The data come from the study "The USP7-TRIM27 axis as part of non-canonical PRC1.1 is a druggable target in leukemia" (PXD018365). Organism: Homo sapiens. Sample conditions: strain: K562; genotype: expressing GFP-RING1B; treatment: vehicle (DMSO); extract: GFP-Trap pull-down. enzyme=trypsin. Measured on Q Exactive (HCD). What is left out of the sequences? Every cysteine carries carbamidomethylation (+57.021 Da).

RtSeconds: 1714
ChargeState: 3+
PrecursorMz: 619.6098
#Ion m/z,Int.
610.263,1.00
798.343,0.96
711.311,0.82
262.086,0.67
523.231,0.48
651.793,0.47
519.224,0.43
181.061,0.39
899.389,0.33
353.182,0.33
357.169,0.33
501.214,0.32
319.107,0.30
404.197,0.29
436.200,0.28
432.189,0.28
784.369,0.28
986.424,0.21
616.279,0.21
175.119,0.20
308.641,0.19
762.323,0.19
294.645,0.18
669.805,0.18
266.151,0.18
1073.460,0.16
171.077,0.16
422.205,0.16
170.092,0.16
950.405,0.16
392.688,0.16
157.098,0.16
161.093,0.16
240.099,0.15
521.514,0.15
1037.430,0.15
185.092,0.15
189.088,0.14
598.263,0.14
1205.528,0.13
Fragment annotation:
- y1, 175.119
- y3, 436.200
- y4, 523.231
- y5, 610.263
- y6, 711.311
- y7, 798.343
- y8, 899.389
- y9, 986.424
- y10, 1073.460
- y13++, 669.805
- b2, 262.086
- b3, 319.107
- b4, 432.189
- b5, 519.224
- b6, 616.279
- b8, 784.369
- b5-H2O, 501.214
- b6-H2O, 598.263
- a4, 404.197
- internal-SP-CO, 157.098
- internal-ST-CO, 161.093
- internal-ST-H2O, 171.077
- internal-SP, 185.092
- internal-ST, 189.088
- internal-PPA, 266.151
- internal-SPPA, 353.182
ID: NM(+15.99)GLSPPASSTSTSSTCR - 99%
Modified residues: oxidation on M2
Chemical formula: C71H121N23O31S2
Monoisotopic mass: 1855.8040 Da
Intensity explained: 75%
Cleavages seen: 14 of 17
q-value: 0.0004
Residues the ladder does not order: N1-M2, P7-A8, T16-C17